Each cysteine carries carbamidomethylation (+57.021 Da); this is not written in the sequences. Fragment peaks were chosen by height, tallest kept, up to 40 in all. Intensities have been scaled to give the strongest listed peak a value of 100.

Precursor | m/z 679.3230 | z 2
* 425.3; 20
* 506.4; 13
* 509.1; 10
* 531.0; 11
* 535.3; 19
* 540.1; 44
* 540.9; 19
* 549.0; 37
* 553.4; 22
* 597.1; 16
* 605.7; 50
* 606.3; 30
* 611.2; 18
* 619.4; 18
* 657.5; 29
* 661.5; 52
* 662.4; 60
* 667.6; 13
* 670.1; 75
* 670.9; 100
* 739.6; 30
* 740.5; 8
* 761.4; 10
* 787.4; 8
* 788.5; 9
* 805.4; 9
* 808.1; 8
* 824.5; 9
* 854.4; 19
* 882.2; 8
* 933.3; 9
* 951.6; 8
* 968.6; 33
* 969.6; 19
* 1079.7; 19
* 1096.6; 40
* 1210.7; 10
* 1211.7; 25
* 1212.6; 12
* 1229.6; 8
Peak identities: 425.3 [y3], 553.4 [y4], 739.6 [y6], 854.4 [y7], 968.6 [y8], 1096.6 [y9], 1210.7 [y10], 619.4 [b5], 805.4 [b7], 1211.7 [b10], 535.3 [y4-18], 951.6 [y8-17], 787.4 [b7-18], 549.0 [y9^2 or b9^2], 1079.7 [y9-17 or b9-17], 670.1 [precursor-18^2], 740.5 [y6 M+1], 969.6 [y8 M+1], 1212.6 [b10 M+1]
Suggested sequence: FNQNDSVKYDK
Chance of being right: 0.99
Mods: none; Molecular formula: C59H88N16O21; Calculated monoisotopic mass: 1356.6310 Da; Intensity explained: 45%

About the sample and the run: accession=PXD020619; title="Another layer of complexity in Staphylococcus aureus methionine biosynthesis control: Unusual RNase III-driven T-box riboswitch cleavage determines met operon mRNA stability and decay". The origin of the sample is Staphylococcus aureus subsp. aureus str. Newman. Recorded for this sample: strain: Newman; material: cells; medium: chemically defined medium without methionine; treatment: methionine addition after methionine deprivation; dose: 10 mM methionine. Proteins were subjected to digestion with trypsin. Fragment m/z values are accurate only to about 0.5.